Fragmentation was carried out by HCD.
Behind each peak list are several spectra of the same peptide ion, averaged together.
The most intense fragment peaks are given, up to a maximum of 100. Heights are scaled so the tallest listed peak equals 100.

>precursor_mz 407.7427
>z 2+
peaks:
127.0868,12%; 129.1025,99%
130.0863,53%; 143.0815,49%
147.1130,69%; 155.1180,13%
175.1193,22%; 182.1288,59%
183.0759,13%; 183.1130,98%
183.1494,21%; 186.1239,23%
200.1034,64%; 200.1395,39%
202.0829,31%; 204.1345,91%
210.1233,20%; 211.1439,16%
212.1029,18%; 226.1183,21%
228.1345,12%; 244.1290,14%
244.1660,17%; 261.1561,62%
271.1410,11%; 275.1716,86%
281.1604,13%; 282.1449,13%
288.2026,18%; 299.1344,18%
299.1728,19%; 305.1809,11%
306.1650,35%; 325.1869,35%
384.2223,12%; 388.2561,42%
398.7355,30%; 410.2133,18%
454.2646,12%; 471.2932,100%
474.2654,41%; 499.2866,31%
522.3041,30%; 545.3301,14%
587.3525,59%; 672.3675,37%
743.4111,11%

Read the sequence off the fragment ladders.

Since the precursor at m/z 407.7427 has charge 2+, its neutral mass is 813.471 Da.

Start at 19.018 (water plus a proton) and follow the y series from the C-terminus:
y1 147.1130: +128.0952 = K
y2 204.1345: +57.0215 = G
y3 275.1716: +71.0371 = A
y4 388.2561: +113.0845 = L/I
y6 587.3525: +199.0964 = a gap, perhaps A + Q
Last y ion to whole peptide (MH+): 227.13 = a gap, perhaps A + R, or L/I + N, or Q + V

b ladder, starting at 1.007 for a proton, read from the N-terminus:
b2 228.1345: +227.1272 = a gap, perhaps A + R, or L/I + N, or Q + V
b3 299.1728: +71.0383 = A

Given the precursor mass, the b ion at 299.1728 and the y ion at 388.2561 break bonds that are 128.06 apart: Q

Combined: <227.1272>AQLAGK. These steps give only the mass of each gap. L is written for L/I.

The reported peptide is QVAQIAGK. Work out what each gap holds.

227.1272 Da is QV, whose residues add up to 227.127.
Calculated mass 813.471 Da; observed 813.471 Da.

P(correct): 99%
Marked peaks: y(1) = 147.11 | y(2) = 204.13 | y(3) = 275.17 | y(4) = 388.26 | y(6) = 587.35 | b(2) = 228.13 | b(3) = 299.17 | y(1)-H2O = 129.10 | y(1)-NH3 = 130.09 | y(2)-H2O = 186.12 | y(5)-NH3 = 499.29 | b(2)-H2O = 210.12 | b(3)-H2O = 281.16 | b(3)-NH3 = 282.14 | b(5)-H2O = 522.30 | a(2) = 200.14 | p-H2O++ = 398.74 | internal AQIA = 384.22